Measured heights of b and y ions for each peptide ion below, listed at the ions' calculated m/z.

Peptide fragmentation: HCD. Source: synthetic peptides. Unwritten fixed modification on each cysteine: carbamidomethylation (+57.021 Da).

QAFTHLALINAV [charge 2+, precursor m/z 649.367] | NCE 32
	{118.086, 55} [y1]
	{189.123, 65} [y2]
	{200.103, 18} [b2]
	{303.166, 32} [y3]
	{347.171, 27} [b3]
	{349.685, 12} [b6^2]
	{385.203, 22} [b7^2]
	{441.745, 44} [b8^2]
	{498.287, 22} [b9^2]
	{555.309, 11} [b10^2]
	{585.278, 11} [b5]
	{590.827, 15} [b11^2]
	{698.362, 27} [b6]
	{769.399, 61} [b7]
	{882.483, 100} [b8]
	{995.567, 50} [b9]
	{1109.610, 13} [b10]

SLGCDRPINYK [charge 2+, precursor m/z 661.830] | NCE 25
	{147.113, 52} [y1]
	{201.123, 45} [b2]
	{258.145, 10} [b3]
	{310.176, 62} [y2]
	{395.732, 4} [y6^2]
	{418.175, 5} [b4]
	{424.219, 36} [y3]
	{507.245, 29} [b9^2]
	{533.202, 35} [b5]
	{533.261, 13} [y8^2]
	{561.772, 100} [y9^2]
	{588.777, 28} [b10^2]
	{618.314, 30} [y10^2]
	{634.356, 29} [y5]
	{689.304, 30} [b6]
	{790.457, 57} [y6]
	{899.440, 46} [b8]
	{905.484, 10} [y7]
	{1013.483, 92} [b9]
	{1065.515, 10} [y8]
	{1122.536, 75} [y9]
	{1176.547, 51} [b10]

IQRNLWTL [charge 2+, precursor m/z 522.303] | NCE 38
	{132.102, 68} [y1]
	{233.150, 56} [y2]
	{242.150, 23} [b2]
	{398.251, 23} [b3]
	{456.756, 13} [b7^2]
	{512.294, 71} [b4]
	{625.378, 100} [b5]
	{802.457, 21} [y6]
	{811.457, 57} [b6]
	{912.505, 11} [b7]
	{930.516, 23} [y7]

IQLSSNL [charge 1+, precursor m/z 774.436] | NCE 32
	{242.150, 100} [b2]
	{246.145, 10} [y2]
	{333.177, 7} [y3]
	{355.234, 25} [b3]
	{420.209, 5} [y4]
	{442.266, 5} [b4]
	{533.293, 7} [y5]
	{643.341, 5} [b6]
	{661.352, 1} [y6]

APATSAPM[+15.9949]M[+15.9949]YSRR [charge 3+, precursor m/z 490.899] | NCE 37
	{169.097, 100} [b2]
	{175.119, 29} [y1]
	{240.134, 12} [b3]
	{331.220, 2} [y2]
	{428.214, 5} [b5]
	{486.723, 14} [y7^2]
	{522.242, 5} [y8^2]
	{565.758, 14} [y9^2]
	{581.315, 5} [y4]
	{616.282, 31} [y10^2]
	{651.800, 31} [y11^2]

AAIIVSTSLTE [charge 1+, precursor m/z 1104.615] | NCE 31
	{143.081, 3} [b2]
	{249.108, 9} [y2]
	{256.166, 97} [b3]
	{362.192, 3} [y3]
	{369.250, 100} [b4]
	{468.318, 50} [b5]
	{550.272, 2} [y5]
	{555.350, 25} [b6]
	{637.304, 3} [y6]
	{656.398, 3} [b7]
	{736.372, 2} [y7]
	{743.430, 3} [b8]
	{957.562, 2} [b10]